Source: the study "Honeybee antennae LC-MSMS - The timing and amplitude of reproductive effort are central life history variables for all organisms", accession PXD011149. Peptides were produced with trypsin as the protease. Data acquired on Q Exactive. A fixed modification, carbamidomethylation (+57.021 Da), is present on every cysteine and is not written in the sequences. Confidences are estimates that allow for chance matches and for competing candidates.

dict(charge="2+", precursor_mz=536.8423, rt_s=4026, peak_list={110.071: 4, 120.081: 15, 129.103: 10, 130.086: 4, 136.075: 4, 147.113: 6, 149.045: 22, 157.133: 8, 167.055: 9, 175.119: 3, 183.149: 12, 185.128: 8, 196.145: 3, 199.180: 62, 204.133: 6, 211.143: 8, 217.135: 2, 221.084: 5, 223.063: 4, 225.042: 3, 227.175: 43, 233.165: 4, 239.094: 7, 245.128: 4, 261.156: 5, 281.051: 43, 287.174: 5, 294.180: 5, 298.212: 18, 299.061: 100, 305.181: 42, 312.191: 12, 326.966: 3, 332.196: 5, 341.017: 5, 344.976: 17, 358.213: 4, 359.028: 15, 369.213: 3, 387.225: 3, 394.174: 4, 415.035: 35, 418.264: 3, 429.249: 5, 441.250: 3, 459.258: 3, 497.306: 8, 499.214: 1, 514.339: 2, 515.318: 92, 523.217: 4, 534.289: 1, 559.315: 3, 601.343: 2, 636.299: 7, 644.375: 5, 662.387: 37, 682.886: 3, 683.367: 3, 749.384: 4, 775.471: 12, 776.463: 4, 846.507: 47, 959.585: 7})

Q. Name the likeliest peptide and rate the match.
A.
- ILALFPITGK, almost certain

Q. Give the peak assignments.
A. 120.08 = imm F, 129.10 = y_1-H2O, 130.09 = y_1-NH3, 147.11 = y_1, 157.13 = int(LA-CO), 183.15 = int(PI-CO), 185.13 = int(LA), 199.18 = a_2, 204.13 = y_2, 211.14 = int(PI), 217.14 = int(FP-CO), 227.18 = b_2, 245.13 = int(FP), 287.17 = y_3-H2O, 294.18 = int(PIT-H2O), 298.21 = b_3, 305.18 = y_3, 312.19 = int(PIT), 332.20 = int(ALF), 358.21 = int(LFP), 369.21 = int(PITG), 418.26 = y_4, 429.25 = int(ALFP), 459.26 = int(FPIT), 497.31 = y_5-H2O, 515.32 = y_5, 644.38 = y_6-H2O, 662.39 = y_6, 775.47 = y_7, 846.51 = y_8, 959.59 = y_9